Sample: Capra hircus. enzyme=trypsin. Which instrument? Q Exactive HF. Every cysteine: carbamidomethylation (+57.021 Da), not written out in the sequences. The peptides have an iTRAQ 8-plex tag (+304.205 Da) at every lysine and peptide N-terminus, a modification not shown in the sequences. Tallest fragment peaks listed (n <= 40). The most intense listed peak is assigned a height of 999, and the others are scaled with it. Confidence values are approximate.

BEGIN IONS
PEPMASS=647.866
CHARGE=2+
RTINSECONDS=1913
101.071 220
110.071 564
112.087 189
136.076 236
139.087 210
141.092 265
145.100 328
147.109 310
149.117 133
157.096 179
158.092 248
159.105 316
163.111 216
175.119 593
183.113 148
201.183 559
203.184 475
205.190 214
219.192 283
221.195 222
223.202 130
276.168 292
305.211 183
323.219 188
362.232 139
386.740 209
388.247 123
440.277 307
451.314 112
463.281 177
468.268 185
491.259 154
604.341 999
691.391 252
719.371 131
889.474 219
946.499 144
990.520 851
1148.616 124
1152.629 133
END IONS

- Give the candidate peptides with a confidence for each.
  {"TGIDLGTTGR": "99%"}

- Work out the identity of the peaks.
  112.087: R-NH3 immonium | 158.092: y1-NH3 | 175.119: y1 | 305.211: tag ion | 463.281: b2 | 491.259: y5 | 604.341: y6 | 691.391: b4 | 719.371: y7 | 889.474: y9

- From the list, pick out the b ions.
  b2 and b4.

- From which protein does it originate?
  RNA-binding protein 39 (A0A8C2Y344), residues 337 to 346 (shared; other genes: 4).